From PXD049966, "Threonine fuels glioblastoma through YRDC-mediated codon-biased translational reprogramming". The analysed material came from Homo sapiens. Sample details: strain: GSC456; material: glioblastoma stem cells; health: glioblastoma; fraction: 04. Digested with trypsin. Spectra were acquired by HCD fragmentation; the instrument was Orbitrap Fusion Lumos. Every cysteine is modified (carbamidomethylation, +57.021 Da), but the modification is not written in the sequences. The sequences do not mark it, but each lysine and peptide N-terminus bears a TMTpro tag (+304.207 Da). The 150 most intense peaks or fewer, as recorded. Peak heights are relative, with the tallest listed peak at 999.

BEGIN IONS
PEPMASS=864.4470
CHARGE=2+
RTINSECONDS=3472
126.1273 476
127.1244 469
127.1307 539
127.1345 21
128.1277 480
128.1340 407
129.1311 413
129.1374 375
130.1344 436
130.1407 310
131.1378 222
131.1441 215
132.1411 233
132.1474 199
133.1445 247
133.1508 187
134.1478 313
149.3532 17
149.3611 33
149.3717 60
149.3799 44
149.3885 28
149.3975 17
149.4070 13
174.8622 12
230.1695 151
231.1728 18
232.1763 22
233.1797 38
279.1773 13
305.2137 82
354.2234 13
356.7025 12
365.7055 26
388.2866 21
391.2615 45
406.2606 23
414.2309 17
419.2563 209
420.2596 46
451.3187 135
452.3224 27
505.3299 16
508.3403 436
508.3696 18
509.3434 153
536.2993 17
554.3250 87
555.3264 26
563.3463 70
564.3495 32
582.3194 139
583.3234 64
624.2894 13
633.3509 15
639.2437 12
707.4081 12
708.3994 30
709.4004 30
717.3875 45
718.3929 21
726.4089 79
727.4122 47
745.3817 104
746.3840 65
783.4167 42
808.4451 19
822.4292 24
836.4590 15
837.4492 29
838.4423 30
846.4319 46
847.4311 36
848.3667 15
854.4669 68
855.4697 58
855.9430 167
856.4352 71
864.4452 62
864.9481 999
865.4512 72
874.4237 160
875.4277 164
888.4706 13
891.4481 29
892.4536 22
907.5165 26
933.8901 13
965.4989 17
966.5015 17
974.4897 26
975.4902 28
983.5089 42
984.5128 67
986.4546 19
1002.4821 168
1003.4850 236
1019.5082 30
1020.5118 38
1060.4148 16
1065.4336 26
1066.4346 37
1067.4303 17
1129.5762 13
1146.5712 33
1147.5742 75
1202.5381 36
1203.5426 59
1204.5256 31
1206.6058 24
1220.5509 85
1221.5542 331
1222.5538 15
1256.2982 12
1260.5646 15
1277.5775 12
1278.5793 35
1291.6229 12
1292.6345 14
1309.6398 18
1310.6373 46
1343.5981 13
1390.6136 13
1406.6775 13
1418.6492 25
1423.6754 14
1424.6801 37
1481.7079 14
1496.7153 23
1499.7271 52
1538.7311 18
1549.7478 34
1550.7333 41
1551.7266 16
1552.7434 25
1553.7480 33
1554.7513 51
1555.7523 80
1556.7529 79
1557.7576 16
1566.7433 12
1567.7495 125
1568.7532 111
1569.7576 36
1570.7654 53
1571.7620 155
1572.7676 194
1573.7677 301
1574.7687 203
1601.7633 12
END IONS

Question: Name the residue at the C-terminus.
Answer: The residue is lysine (K).

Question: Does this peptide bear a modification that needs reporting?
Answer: Yes. Modification(s): dioxidation on W6.

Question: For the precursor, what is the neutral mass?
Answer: The m/z less the proton mass (1.00728), all multiplied by 2, is 1726.879 Da.

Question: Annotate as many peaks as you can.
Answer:
ion	m/z
tag reporter	126.1273
tag reporter	127.1244
tag reporter	127.1307
tag reporter	127.1345
tag reporter	128.1277
tag reporter	128.1340
tag reporter	129.1311
tag reporter	129.1374
tag reporter	130.1344
tag reporter	130.1407
tag reporter	131.1378
tag reporter	131.1441
tag reporter	132.1411
tag reporter	132.1474
tag reporter	133.1445
tag reporter	133.1508
tag reporter	134.1478
intact tag	305.2137
a1	391.2615
b1	419.2563
b1 iso1	420.2596
y1	451.3187
y1 iso1	452.3224
y2	508.3403
y2 iso1	509.3434
a2	554.3250
a2 iso1	555.3264
b2	582.3194
b2 iso1	583.3234
YEQW[Dioxidation] internal	639.2437
y3-18	708.3994
a3	717.3875
a3 iso1	718.3929
y3	726.4089
y3 iso1	727.4122
b3	745.3817
b3 iso1	746.3840
y4-18	836.4590
a4	846.4319
a4 iso1	847.4311
y4	854.4669
y4 iso1	855.4697
precursor^2+	864.4452
b4	874.4237
b4 iso1	875.4277
y5-18	965.4989
y5-18 iso1	966.5015
a5	974.4897
a5 iso1	975.4902
y5	983.5089
b5	1002.4821
y6	1146.5712
b6-18	1202.5381
b6	1220.5509
b7	1277.5775
y7-18	1291.6229
y7-18 iso1	1292.6345
y7	1309.6398

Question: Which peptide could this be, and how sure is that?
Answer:
  NYYEQW[Dioxidation]GK 0.90

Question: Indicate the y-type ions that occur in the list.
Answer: y1, y2, y3, y4, y5, y6 and y7.

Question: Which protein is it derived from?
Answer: Heterogeneous nuclear ribonucleoproteins A2/B1 (HNRNPA2B1, P22626), residues 39 to 46.